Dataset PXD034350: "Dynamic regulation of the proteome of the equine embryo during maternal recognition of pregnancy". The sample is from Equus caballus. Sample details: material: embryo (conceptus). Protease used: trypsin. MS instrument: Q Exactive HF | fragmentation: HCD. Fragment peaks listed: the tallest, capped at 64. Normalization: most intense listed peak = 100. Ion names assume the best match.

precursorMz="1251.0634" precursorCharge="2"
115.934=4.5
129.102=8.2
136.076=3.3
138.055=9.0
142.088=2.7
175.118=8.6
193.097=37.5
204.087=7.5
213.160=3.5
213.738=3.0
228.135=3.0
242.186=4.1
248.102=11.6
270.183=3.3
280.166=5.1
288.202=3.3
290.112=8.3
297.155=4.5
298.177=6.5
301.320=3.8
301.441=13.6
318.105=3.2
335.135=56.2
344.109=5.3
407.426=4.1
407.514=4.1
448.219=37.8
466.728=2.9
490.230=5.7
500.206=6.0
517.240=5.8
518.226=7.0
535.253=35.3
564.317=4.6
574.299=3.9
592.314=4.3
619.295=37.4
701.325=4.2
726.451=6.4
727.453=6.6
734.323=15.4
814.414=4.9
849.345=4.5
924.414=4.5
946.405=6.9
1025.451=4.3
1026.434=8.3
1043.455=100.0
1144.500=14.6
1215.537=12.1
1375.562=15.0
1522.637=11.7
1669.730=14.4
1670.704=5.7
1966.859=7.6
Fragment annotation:
mz,ion
1043.455,y9
335.135,b2
448.219,b3
193.097,a1
619.295,y5
535.253,b4
734.323,y6
1375.562,y12
1144.500,y10
1215.537,y11
1522.637,y13
175.118,y1
1026.434,y9-NH3
1966.859,y17
518.226,b4-NH3
946.405,y8
298.177,internal LSP
517.240,b4-H2O
280.166,internal LSP-H2O
814.414,b7-H2O
849.345,y7
592.314,internal PSIFF
1025.451,y9-H2O
701.325,b6-H2O
136.076,immonium Y
318.105,b2-NH3
228.135,internal NL
Interpretation: [Carbamidomethyl]-YNLSPSIFFC[Carbamidomethyl]ATPPDDGNLC[Carbamidomethyl]R
How sure: medium
Competing matches: n/a